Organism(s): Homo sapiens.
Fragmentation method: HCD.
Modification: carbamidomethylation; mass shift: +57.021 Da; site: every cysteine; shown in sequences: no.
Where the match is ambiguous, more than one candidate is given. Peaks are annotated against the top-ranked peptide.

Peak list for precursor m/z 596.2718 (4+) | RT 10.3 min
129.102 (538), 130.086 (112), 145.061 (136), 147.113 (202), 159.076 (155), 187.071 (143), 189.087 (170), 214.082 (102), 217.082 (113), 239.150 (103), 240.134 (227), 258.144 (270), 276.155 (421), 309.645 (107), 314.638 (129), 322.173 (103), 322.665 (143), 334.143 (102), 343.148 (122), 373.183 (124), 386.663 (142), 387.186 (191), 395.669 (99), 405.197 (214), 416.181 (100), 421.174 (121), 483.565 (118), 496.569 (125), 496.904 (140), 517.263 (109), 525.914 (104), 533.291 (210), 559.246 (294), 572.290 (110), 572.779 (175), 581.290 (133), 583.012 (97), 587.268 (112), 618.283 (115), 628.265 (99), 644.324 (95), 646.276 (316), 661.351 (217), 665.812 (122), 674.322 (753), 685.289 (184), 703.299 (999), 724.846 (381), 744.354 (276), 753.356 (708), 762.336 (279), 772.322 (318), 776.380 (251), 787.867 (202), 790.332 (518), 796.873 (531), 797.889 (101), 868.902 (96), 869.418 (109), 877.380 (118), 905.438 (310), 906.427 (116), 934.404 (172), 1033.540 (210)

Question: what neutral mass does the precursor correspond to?
Mass (neutral) 2381.058 Da, computed as (m/z − 1.00728) × 4.

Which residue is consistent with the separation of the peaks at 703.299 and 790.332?
Delta = 87.033; match: serine (S) (residue mass 87.032).

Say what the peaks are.
y1 +K (147.113); y2 +E (276.155); y3 +E (405.197); y4 +K (533.291); y5 +Q (661.351); y6 +D (776.380); y8^2 +KE (517.263); y9^2 +Q (581.290); y11^2 +GE (674.322); y12^2 +T (724.846); y12^3 (483.565); y13^2 +G (753.356); y14^2 +S (796.873); y16^2 +GS (868.902); b2 +SE (217.082); b3 +R (373.183); b5 +EG (559.246); b6 +S (646.276); b7 +G (703.299); b8 +S (790.332); b8^2 (395.669); y1-H2O (129.102); y1-NH3 (130.086); y2-H2O (258.144); y3-H2O (387.186); y5-NH3 (644.324); y5-H2O^2 (322.173); y5-NH3^2 (322.665); y9-H2O^2 (572.290); y9-NH3^2 (572.779); y11-NH3^2 (665.812); y13-H2O^2 (744.354); y14-H2O^2 (787.867); b6-H2O (628.265); b6-H2O^2 (314.638); b7-H2O (685.289); b7-H2O^2 (343.148); b8-H2O (772.322); b8-H2O^2 (386.663); a2 (189.087); a6 (618.283); a8 (762.336); int(GS) (145.061); int(GT) (159.076); int(EG) (187.071)

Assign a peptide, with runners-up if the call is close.
1. SEREGSGSSGTGEQKEDQKEEK (confidence 0.99)

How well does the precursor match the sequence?
The calculated value is m/z 596.2717, and the resulting error is +0.1 ppm.

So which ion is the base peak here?
The ion b7 gives the peak at m/z 703.299; it corresponds to the first 7 residues (SEREGSG), charge 1+.

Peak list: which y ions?
y1, y2, y3, y4, y5, y6, y8, y9, y11, y12, y13, y14 and y16.

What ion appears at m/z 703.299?
Ion: b7. m/z: 703.299. Corresponds to the first 7 residues (SEREGSG), charge 1+.